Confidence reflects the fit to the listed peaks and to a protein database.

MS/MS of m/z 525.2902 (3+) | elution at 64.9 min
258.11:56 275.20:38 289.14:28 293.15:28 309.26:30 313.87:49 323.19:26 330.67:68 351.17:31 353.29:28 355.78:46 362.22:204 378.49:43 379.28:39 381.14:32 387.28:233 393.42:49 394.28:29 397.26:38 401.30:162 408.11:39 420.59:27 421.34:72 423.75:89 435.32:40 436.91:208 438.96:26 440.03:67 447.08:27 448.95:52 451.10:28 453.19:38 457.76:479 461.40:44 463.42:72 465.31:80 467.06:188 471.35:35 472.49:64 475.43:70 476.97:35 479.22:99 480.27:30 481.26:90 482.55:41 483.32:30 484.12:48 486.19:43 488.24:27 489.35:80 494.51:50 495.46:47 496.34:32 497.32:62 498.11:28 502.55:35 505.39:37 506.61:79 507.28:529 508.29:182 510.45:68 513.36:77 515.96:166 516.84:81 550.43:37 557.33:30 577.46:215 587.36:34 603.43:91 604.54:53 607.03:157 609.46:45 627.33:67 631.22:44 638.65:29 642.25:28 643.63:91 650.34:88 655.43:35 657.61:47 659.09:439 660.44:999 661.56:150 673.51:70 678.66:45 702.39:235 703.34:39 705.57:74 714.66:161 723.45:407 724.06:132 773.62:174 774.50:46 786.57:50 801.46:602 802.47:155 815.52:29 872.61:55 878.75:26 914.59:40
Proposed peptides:
1. GAEYPLAVLGQISQK: 99%
Mods: none
Elemental formula: C71H116N18O22
Matched intensity: 54%
Backbone bonds with an ion: 10 of 14
Interpreted peaks: b3 (258.11); y2 (275.20); y3 (362.22); y7++ (387.28); b8++ (401.30); y8++ (436.91); b9++ (457.76); y4 (475.43); y11++ (577.46); y5 (603.43); b12++ (607.03); y12++ (659.09); y6 (660.44); y6 isotope (661.56); b7 (702.39); b7 isotope (703.34); b14++ or y13-H2O++ (714.66); y13++ (723.45); y7 (773.62); y7 isotope (774.50); b8 (801.46); b8 isotope (802.47); y8 (872.61); b9 (914.59)

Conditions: Conditions of this sample: run type: fraction series; organism: Methanosaeta and Candidatus Velamenicoccus archaeovorus (enrichment culture); material: cells; medium: methanogenic medium with limonene as carbon source; extract: 10 000 S pellet (10kS cells); fraction: gel slice 01. The digest was prepared with trypsin. Run on LTQ Orbitrap Velos, fragmented with CID. MS2 resolution: low (0.5 m/z tolerance).